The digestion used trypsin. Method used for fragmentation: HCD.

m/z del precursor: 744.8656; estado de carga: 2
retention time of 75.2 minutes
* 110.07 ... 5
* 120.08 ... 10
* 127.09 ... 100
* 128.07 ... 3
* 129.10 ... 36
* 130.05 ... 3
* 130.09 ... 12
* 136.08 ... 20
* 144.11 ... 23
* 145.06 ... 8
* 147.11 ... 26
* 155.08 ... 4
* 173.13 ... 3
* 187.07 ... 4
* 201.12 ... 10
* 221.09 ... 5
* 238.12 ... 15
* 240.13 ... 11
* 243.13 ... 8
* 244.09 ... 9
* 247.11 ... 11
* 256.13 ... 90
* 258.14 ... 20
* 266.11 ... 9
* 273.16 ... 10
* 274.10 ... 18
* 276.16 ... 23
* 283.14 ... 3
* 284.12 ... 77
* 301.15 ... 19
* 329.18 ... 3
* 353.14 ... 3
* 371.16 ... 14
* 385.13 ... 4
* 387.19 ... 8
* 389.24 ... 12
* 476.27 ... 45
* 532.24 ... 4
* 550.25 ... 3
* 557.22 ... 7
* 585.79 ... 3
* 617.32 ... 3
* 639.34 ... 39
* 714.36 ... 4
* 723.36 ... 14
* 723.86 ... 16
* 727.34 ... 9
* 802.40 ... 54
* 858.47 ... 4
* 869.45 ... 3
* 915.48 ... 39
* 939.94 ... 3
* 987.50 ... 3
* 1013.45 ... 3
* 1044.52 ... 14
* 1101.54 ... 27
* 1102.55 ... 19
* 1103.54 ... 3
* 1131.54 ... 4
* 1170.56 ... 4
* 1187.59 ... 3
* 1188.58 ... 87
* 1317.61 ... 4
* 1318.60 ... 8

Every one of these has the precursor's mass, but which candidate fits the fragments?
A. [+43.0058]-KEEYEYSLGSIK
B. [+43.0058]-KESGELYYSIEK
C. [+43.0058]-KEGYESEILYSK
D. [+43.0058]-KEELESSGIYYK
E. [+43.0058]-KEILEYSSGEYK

Option: B; peptide: [+43.0058]-KESGELYYSIEK. How many b and y ions match? 4 for A, 13 for B, 5 for C, 4 for D and 4 for E.

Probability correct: 0.99
Ions assigned: y1-H2O 129.10, y1-NH3 130.09, imm(Y) 136.08, a1 144.11, SG internal 145.06, y1 147.11, SI-CO internal 173.13, GE internal 187.07, SI internal 201.12, EL internal 243.13, y2-H2O 258.14, a2 273.16, ESG internal 274.10, y2 276.16, b2-H2O 283.14, b2-NH3 284.12, b2 301.15, b3-NH3 371.16, SGEL internal 387.19, y3 389.24, y4 476.27, b5-NH3 557.22, y10-H2O++ 585.79, y5 639.34, y6 802.40, y7 915.48, b8 1013.45, y8 1044.52, y9 1101.54, y10-H2O 1170.56, y10 1188.58, y11 1317.61